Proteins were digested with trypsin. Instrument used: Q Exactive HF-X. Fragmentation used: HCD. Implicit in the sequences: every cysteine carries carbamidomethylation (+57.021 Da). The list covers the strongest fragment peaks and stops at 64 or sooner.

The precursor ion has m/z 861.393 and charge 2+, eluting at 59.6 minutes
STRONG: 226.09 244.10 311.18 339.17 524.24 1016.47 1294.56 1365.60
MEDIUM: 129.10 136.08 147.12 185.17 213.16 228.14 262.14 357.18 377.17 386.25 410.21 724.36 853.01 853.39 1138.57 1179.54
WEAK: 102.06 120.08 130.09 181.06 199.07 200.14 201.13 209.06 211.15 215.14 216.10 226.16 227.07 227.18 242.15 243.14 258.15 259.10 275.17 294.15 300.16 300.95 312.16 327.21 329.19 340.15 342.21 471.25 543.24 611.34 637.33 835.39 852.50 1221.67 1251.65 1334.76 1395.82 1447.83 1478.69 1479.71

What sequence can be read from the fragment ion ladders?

Neutral precursor mass: 1720.771 Da, from m/z 861.393 at charge 2+.

Reading from the C-terminal end, the y series starts at water plus a proton (19.018):
y1 147.12: +128.10 = K
y2 262.14: +115.02 = D
y3 377.17: +115.03 = D
y4 524.24: +147.07 = F
y5 637.33: +113.09 = L/I
y6 724.36: +87.03 = S
y8 1016.47: +292.11 = a gap consistent with E + Y
y9 1179.54: +163.07 = Y
y10 1294.56: +115.02 = D
y11 1365.60: +71.04 = A
y12 1478.69: +113.09 = L/I
Whole peptide (MH+) minus the last y ion: 243.09 = a gap consistent with D + Q, or E + N, or G + W

Take a proton (1.007) as the start and read the b series from the N-terminus:
b2 244.10: +243.09 = a gap consistent with D + Q, or E + N, or G + W
b3 357.18: +113.08 = L/I

The steps fix [243.09]LADY[292.11]SLFDDK, where a mass stands for residues that they leave open. Mass does not tell L from I, so L stands for either.

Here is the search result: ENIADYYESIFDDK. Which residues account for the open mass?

The gap of 243.09 is EN, calculated 243.086.
The gap of 292.11 is YE, calculated 292.106.
Peptide mass: 1720.747 Da (calculated).

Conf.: 99%
Ions assigned: b2 = 244.10 | y11 = 1365.60 | y10 = 1294.56 | y8 = 1016.47 | y4 = 524.24 | b3-H2O = 339.17 | b2-H2O = 226.09 | b3 = 357.18 | y9 = 1179.54 | y6 = 724.36 | int NI = 228.14 | b4-H2O = 410.21 | y2 = 262.14 | y3 = 377.17 | y1 = 147.12 | imm Y = 136.08 | y1-H2O = 129.10 | y5 = 637.33 | a1 = 102.06 | imm F = 120.08 | int IAD = 300.16 | int NI-CO = 200.14 | a2 = 216.10 | y7-H2O = 835.39 | y12 = 1478.69 | int SI = 201.13 | y1-NH3 = 130.09 | a3 = 329.19 | b2-NH3 = 227.07 | b3-NH3 = 340.15
Probable co-eluting peptide: LVEEIGDFDTMIIAR, 2+, precursor 861.46. Ions: b2 = 213.16 | b3 = 342.21 | b4 = 471.25 | y10 = 1138.57 | y11 = 1251.65